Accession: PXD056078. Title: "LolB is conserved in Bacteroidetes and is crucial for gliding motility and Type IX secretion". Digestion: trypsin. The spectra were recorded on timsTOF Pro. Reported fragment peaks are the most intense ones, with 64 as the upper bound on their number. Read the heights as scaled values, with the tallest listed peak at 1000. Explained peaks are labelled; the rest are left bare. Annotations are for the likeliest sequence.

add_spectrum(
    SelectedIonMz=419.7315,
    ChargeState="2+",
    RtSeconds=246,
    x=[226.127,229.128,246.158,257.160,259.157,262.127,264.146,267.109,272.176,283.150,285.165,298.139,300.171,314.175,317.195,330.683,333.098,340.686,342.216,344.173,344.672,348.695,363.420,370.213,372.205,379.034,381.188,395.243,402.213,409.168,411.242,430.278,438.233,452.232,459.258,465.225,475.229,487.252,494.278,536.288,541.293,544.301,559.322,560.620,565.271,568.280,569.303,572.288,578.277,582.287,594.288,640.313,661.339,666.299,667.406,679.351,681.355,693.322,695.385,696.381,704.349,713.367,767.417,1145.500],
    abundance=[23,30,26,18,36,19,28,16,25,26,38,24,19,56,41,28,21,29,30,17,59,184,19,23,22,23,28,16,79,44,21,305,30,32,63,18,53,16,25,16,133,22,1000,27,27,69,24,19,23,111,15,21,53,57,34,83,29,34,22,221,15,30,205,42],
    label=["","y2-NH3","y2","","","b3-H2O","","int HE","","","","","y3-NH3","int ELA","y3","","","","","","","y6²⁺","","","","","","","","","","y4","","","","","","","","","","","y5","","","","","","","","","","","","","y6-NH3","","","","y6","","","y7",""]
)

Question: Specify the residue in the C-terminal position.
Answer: R, arginine.

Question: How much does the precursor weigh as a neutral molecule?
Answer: The expression (m/z − 1.00728) × 2 evaluates to 837.448 Da.

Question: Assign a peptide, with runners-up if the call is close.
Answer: AAHELAAR, 0.99

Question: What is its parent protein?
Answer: cysteine desulfurase (BKM63_22535, A0A1J7BLW2), residues 295 to 302; number of other genes with the same peptide: 1.

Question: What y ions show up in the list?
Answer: y2, y3, y4, y5, y6 and y7.